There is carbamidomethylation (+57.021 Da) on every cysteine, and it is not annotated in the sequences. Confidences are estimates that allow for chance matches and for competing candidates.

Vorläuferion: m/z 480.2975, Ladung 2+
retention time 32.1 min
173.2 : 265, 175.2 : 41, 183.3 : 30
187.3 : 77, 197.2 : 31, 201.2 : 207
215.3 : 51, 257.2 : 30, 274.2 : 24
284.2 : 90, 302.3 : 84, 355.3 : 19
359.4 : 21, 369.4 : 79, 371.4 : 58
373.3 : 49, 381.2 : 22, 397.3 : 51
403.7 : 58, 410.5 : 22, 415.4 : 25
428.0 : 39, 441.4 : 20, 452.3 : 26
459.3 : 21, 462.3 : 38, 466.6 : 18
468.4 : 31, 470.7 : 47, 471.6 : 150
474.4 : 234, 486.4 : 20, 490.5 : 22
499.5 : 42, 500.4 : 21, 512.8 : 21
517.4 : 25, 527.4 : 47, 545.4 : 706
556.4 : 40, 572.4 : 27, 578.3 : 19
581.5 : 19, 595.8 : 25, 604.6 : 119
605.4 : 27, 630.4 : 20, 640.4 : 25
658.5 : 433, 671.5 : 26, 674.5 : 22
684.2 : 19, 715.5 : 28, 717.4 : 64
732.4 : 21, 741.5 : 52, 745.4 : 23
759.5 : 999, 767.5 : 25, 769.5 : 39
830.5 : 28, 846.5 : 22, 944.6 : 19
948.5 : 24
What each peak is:
| m/z | ion |
|---|---|
| 175.2 | y(1) +R |
| 373.3 | y(3) +VV |
| 474.4 | y(4) +T |
| 545.4 | y(5) +A |
| 658.5 | y(6) +L |
| 759.5 | y(7) +T |
| 201.2 | b(2) +SL |
| 302.3 | b(3) +T |
| 415.4 | b(4) +L |
| 486.4 | b(5) +A |
| 257.2 | y(2)-NH3 |
| 355.3 | y(3)-H2O |
| 527.4 | y(5)-H2O |
| 640.4 | y(6)-H2O |
| 741.5 | y(7)-H2O |
| 284.2 | b(3)-H2O |
| 397.3 | b(4)-H2O |
| 468.4 | b(5)-H2O |
| 767.5 | b(8)-H2O |
| 173.2 | a(2) |
| 471.6 | parent-H2O++ |
Interpretation: SLTLATVVR
Confidence: 99%
Calculated mass: 958.5811 Da
Error: -0.7 ppm
Share of listed intensity explained: 71%
Cleavages seen: 6 of 8
Neutral mass: 958.580 Da

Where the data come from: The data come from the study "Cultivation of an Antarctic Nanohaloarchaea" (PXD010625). Sample conditions: run type: fraction series; organism: Candidatus Nanohaloarchaeum antarcticus with Halorubrum lacusprofundi (enrichment co-culture); material: cells (whole cell protein extract); extract: SDS-PAGE gel slice, in-gel trypsin digest; fraction: gel slice below 52 kDa. Protein cleavage by trypsin. Measured on Orbitrap Fusion Lumos. Fragment tolerance: 0.5 m/z.